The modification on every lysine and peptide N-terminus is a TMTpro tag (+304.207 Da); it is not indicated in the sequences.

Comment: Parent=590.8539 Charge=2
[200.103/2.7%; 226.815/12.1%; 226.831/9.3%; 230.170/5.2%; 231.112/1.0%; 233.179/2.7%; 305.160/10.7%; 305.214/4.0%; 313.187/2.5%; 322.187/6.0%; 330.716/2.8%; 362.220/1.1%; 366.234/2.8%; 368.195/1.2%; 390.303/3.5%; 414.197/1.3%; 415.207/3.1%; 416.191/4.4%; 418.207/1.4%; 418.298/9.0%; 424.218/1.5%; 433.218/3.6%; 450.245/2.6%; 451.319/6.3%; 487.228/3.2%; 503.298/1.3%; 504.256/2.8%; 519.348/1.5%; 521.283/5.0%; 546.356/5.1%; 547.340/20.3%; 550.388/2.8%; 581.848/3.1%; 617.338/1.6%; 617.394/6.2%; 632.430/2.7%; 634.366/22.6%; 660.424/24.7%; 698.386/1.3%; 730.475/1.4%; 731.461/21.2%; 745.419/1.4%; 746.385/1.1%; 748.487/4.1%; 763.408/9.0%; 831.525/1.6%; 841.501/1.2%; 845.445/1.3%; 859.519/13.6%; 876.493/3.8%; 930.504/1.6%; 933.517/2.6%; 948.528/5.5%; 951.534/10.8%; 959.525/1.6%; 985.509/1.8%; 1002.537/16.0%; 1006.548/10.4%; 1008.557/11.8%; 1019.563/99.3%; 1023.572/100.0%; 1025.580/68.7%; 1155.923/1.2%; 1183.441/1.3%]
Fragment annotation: y2-NH3 = 305.160, cleaved tag = 305.214, int. LAQ = 313.187, y2 = 322.187, a1 = 390.303, b1 = 418.298, y3-NH3 = 433.218, y3 = 450.245, y4-NH3 = 504.256, a2 = 519.348, y4 = 521.283, b2 = 547.340, precursor-H2O(2+) = 581.848, y5-NH3 = 617.338, a3 = 632.430, y5 = 634.366, b3 = 660.424, b4 = 731.461, y6-NH3 = 746.385, y6 = 763.408, a5 = 831.525, b5-H2O = 841.501, b5 = 859.519
Possible sequences: {"LELAQFR": "99%"}
Mods: only the fixed ones | Theoretical neutral mass: 1179.6936 Da | Bond coverage: 5 of 6 | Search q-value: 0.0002 | Taxon: Bdellovibrio bacteriovorus | Measured neutral mass: 1179.693 Da | Order taken from the database: F6-R7

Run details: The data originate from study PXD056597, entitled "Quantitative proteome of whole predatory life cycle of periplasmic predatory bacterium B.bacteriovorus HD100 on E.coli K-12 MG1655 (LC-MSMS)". Material from Bdellovibrio bacteriovorus HD100 was analysed. Enzyme used for proteolysis: trypsin. The measurements were made on Orbitrap Fusion Lumos.